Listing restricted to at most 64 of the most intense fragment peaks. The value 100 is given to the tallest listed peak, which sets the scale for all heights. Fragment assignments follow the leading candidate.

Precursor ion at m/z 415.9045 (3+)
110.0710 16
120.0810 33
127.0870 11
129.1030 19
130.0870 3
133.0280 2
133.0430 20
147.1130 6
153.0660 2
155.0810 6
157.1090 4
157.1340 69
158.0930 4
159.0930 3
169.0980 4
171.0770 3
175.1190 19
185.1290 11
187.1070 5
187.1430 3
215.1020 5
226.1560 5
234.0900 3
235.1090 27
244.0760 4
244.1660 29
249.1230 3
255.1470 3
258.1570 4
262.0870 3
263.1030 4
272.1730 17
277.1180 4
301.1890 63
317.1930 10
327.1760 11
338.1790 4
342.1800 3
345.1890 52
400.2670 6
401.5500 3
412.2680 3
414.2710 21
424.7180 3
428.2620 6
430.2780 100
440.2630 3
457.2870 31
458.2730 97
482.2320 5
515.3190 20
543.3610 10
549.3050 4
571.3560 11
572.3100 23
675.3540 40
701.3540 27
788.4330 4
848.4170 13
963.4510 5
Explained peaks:
ion	m/z
internal-GP-CO	127.0870
y1-H2O	129.1030
y1-NH3	130.0870
Imm-C(cam)	133.0430
y1	147.1130
internal-GP	155.0810
y2-H2O	226.1560
internal-C[Carbamidomethyl]T-CO	234.0900
internal-C[Carbamidomethyl]T-H2O	244.0760
y2	244.1660
b2	258.1570
internal-C[Carbamidomethyl]T	262.0870
y3	301.1890
a3	317.1930
b3-H2O	327.1760
y6²⁺	338.1790
b3	345.1890
y4	414.2710
a4	430.2780
b4-H2O	440.2630
b4	458.2730
y5	515.3190
a5	543.3610
b5	571.3560
y6	675.3540
y7	788.4330
Match: RTSIIC[Carbamidomethyl]TIGPK
Match confidence: 99%
PTMs: carbamidomethylation on C6
Calculated mass: 1244.6911 Da
Intensity explained: 60%
Bonds covered: 9 of 10
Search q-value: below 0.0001
Protein: Pyruvate kinase (ace-8, Q7RVA8)
Taxon: Neurospora crassa

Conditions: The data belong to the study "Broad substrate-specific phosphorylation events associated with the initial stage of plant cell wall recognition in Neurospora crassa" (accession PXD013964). The sample comes from Neurospora crassa. Experimental condition: strain: FGSC 2489; genotype: wild type; medium: Vogel's salts, pre-grown on 2% sucrose; treatment: cellobiose; dose: 0.5%; time: 2 minute. The proteins were cleaved with trypsin. The measurements were made on Q Exactive.